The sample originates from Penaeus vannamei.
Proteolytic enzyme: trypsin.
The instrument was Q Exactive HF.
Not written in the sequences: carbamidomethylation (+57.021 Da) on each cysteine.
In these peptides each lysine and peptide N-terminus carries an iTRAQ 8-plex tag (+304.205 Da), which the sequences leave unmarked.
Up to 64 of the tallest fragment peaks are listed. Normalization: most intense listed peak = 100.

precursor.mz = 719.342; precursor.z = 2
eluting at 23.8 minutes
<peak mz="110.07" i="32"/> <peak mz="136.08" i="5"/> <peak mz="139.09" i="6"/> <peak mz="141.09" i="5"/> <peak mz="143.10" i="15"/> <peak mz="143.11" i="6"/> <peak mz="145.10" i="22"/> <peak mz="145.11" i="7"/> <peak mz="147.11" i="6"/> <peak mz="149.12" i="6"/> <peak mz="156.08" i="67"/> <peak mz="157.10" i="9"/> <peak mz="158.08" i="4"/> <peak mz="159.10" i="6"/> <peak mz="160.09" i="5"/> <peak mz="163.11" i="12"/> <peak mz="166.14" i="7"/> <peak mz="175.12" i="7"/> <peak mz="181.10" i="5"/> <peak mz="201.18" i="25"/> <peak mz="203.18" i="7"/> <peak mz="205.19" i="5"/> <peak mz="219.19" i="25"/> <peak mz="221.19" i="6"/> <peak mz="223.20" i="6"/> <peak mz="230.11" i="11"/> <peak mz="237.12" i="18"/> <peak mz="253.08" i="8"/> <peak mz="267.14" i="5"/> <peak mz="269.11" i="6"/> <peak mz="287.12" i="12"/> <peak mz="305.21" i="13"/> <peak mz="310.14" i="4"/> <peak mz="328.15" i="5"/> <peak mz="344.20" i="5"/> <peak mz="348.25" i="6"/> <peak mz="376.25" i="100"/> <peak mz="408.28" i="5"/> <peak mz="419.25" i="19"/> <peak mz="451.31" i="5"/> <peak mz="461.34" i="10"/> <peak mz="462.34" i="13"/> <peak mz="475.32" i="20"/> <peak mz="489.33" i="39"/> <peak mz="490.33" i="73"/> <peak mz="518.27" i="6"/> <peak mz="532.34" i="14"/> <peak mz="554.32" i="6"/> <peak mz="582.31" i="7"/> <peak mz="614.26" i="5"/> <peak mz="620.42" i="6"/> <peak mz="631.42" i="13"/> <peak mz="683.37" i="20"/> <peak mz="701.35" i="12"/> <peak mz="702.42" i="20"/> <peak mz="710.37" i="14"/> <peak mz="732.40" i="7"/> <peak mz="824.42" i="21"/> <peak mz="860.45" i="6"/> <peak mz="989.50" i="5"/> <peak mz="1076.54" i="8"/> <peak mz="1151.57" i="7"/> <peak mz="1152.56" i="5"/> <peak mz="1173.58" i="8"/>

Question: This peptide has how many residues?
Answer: 9 amino acid residues.

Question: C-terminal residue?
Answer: It is histidine (H).

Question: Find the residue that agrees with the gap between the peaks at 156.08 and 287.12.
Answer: The spacing comes out at 131.04. That corresponds to methionine (M), residue mass 131.04.

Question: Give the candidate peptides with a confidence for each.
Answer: NYQNPTEMH - 99%

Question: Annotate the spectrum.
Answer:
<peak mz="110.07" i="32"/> [H immonium] <peak mz="136.08" i="5"/> [Y immonium] <peak mz="139.09" i="6"/> [?] <peak mz="141.09" i="5"/> [?] <peak mz="143.10" i="15"/> [?] <peak mz="143.11" i="6"/> [?] <peak mz="145.10" i="22"/> [?] <peak mz="145.11" i="7"/> [?] <peak mz="147.11" i="6"/> [?] <peak mz="149.12" i="6"/> [?] <peak mz="156.08" i="67"/> [y1] <peak mz="157.10" i="9"/> [?] <peak mz="158.08" i="4"/> [?] <peak mz="159.10" i="6"/> [?] <peak mz="160.09" i="5"/> [?] <peak mz="163.11" i="12"/> [?] <peak mz="166.14" i="7"/> [?] <peak mz="175.12" i="7"/> [?] <peak mz="181.10" i="5"/> [?] <peak mz="201.18" i="25"/> [?] <peak mz="203.18" i="7"/> [?] <peak mz="205.19" i="5"/> [?] <peak mz="219.19" i="25"/> [?] <peak mz="221.19" i="6"/> [?] <peak mz="223.20" i="6"/> [?] <peak mz="230.11" i="11"/> [?] <peak mz="237.12" i="18"/> [?] <peak mz="253.08" i="8"/> [?] <peak mz="267.14" i="5"/> [?] <peak mz="269.11" i="6"/> [y2-H2O] <peak mz="287.12" i="12"/> [y2] <peak mz="305.21" i="13"/> [?] <peak mz="310.14" i="4"/> [internal-PTE-H2O] <peak mz="328.15" i="5"/> [internal-PTE] <peak mz="344.20" i="5"/> [?] <peak mz="348.25" i="6"/> [?] <peak mz="376.25" i="100"/> [?] <peak mz="408.28" i="5"/> [?] <peak mz="419.25" i="19"/> [b1] <peak mz="451.31" i="5"/> [?] <peak mz="461.34" i="10"/> [?] <peak mz="462.34" i="13"/> [?] <peak mz="475.32" i="20"/> [?] <peak mz="489.33" i="39"/> [?] <peak mz="490.33" i="73"/> [?] <peak mz="518.27" i="6"/> [?] <peak mz="532.34" i="14"/> [?] <peak mz="554.32" i="6"/> [a2] <peak mz="582.31" i="7"/> [b2] <peak mz="614.26" i="5"/> [y5] <peak mz="620.42" i="6"/> [?] <peak mz="631.42" i="13"/> [?] <peak mz="683.37" i="20"/> [?] <peak mz="701.35" i="12"/> [?] <peak mz="702.42" i="20"/> [?] <peak mz="710.37" i="14"/> [b3] <peak mz="732.40" i="7"/> [?] <peak mz="824.42" i="21"/> [b4] <peak mz="860.45" i="6"/> [?] <peak mz="989.50" i="5"/> [?] <peak mz="1076.54" i="8"/> [?] <peak mz="1151.57" i="7"/> [b7] <peak mz="1152.56" i="5"/> [?] <peak mz="1173.58" i="8"/> [?]

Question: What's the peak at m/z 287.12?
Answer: m/z 287.12 represents y2, namely the last 2 residues (MH), charge 1+.

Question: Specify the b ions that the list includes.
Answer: b1, b2, b3, b4 and b7.

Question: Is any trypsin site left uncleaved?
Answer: Missed cleavages: none.